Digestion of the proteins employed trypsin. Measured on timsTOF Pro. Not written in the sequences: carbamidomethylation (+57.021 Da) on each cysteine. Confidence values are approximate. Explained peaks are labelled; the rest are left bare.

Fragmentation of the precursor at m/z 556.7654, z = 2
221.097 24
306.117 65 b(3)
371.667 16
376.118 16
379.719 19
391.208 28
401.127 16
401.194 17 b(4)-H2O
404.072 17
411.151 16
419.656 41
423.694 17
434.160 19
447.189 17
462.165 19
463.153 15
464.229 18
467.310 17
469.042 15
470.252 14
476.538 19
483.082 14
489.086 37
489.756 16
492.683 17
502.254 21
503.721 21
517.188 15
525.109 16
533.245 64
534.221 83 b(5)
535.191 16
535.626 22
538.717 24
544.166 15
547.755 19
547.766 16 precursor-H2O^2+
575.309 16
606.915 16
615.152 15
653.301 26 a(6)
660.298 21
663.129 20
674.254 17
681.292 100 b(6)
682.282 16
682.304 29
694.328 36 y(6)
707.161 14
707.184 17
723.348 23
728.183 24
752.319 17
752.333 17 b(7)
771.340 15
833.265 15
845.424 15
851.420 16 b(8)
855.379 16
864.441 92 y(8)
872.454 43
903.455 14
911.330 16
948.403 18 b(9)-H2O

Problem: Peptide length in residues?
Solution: A total of 10 residues.

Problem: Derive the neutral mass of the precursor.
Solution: 1111.516 Da, from (m/z − 1.00728) × 2.

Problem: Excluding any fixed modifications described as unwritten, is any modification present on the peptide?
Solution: Yes. What should be reported: cyclisation to pyroglutamate on the N-terminus.

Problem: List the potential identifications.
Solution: [Gln->pyro-Glu]-QHGLDFAVDK, probability 99%

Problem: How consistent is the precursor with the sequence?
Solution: With a calculated m/z of 556.7722, the error comes to -12.2 ppm.